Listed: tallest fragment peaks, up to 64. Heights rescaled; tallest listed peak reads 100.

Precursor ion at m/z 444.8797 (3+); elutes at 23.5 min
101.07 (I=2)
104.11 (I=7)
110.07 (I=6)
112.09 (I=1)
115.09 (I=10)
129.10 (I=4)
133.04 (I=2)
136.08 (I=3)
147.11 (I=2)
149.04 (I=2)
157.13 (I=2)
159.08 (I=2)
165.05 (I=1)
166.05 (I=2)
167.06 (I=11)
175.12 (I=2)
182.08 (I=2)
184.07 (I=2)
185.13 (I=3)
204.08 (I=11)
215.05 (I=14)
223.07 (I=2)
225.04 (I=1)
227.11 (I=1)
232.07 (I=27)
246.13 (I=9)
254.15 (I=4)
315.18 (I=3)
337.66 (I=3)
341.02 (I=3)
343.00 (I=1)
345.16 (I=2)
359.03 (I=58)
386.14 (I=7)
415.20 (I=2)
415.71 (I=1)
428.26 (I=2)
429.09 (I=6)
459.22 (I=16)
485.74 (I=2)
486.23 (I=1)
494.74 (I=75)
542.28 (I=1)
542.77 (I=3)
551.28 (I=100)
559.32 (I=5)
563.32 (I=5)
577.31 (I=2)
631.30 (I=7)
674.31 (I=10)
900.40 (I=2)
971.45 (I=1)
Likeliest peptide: AC(cam)IASRPGQC(cam)GR, 0.99
Precursor error: -1.1 ppm; Intensity explained: 62%; Organism: Homo sapiens; Precursor neutral mass: 1331.617 Da; Order not shown by the fragments: P7-G11
Fragment matches: {"immonium Q": 101.07, "immonium R-17": 112.09, "immonium C(cam)": 133.04, "internal IA-28": 157.13, "internal AS": 159.08, "y(1)": 175.12, "internal IA": 185.13, "a(2)": 204.08, "b(2)": 232.07, "internal ASR": 315.18, "y(6)^2": 337.66, "b(3)": 345.16, "y(7)^2": 415.71, "internal IASR": 428.26, "y(8)^2": 459.22, "y(9)-18^2": 485.74, "y(9)-17^2": 486.23, "y(9)^2": 494.74, "y(10)-18^2": 542.28, "y(10)-17^2": 542.77, "y(10)^2": 551.28, "y(11)^2": 631.30, "y(6)": 674.31, "y(9)-17": 971.45}

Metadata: Sample origin: Homo sapiens. Conditions of this sample: strain: HCA2-hTert; material: primary fibroblasts; genotype: ATG5 knockout; treatment: heavy SILAC labeling (13C6 Arg, 13C6 Lys); time: 4 days of labeling; medium: SILAC MEM with 15% dialyzed FBS; setting: confluent quiescent culture; fraction: 5. MS/MS fragmentation: HCD.